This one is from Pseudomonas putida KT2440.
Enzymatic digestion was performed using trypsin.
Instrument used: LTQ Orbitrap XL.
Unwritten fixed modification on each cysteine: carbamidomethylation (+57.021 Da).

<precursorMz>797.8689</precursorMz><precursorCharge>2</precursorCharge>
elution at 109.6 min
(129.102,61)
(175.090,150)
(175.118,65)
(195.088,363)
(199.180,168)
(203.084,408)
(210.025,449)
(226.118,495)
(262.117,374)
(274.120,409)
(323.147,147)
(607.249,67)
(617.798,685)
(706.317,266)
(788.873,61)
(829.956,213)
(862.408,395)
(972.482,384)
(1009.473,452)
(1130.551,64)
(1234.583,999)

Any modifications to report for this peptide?
Nope.

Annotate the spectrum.
| m/z | ion |
|---|---|
| 129.102 | y1-H2O |
| 175.090 | a2 |
| 203.084 | b2 |
| 226.118 | internal PQ |
| 274.120 | b3 |
| 607.249 | y5 |
| 617.798 | y11++ |
| 706.317 | y6 |
| 862.408 | y8 |
| 1009.473 | y9 |
| 1234.583 | y11 |

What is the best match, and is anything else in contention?
MAASPQFGVVDANCK
Conf.: 99%

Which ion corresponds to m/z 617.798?
m/z 617.798 is y11++: the last 11 residues (PQFGVVDANCK), charge 2+.